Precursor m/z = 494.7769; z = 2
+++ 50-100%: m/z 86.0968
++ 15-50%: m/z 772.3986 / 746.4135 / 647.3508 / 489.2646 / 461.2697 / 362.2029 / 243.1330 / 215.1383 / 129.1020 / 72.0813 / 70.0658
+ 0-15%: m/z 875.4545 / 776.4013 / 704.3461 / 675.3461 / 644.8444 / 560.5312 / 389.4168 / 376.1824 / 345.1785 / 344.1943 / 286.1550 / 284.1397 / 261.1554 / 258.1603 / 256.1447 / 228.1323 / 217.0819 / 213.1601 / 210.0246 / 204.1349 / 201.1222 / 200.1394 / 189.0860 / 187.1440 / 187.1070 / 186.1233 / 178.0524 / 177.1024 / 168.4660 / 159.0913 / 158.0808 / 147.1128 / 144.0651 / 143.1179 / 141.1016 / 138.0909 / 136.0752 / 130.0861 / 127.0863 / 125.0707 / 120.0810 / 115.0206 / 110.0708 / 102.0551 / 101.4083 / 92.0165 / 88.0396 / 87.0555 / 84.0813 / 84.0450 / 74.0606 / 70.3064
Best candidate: LEVWVTNK
Match confidence: 70%
Competing matches: IEVWVTNK (25%)
The sequence fits with Ile and with Leu.
Measured neutral mass: 987.539 Da
What each peak is (first sequence):
m/z 72.0813: immonium V
m/z 74.0606: immonium T
m/z 84.0450: immonium E-H2O
m/z 84.0813: immonium K-NH3
m/z 86.0968: immonium L/I
m/z 87.0555: immonium N
m/z 102.0551: immonium E
m/z 129.1020: y_1-H2O
m/z 130.0861: y_1-NH3
m/z 147.1128: y_1
m/z 159.0913: immonium W
m/z 201.1222: internal VT
m/z 215.1383: a_2
m/z 243.1330: b_2
m/z 258.1603: internal VW-CO
m/z 261.1554: y_2
m/z 286.1550: internal VW
m/z 344.1943: y_3-H2O
m/z 345.1785: y_3-NH3
m/z 362.2029: y_3
m/z 461.2697: y_4
m/z 647.3508: y_5
m/z 746.4135: y_6
m/z 875.4545: y_7

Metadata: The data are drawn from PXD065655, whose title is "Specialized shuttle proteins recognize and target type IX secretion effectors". The origin of the sample is Flavobacterium johnsoniae. Protease used: trypsin. MS instrument: Q Exactive Plus. These are deconvoluted peaks, so an ion of higher charge, the precursor included, can appear at its 1+ m/z.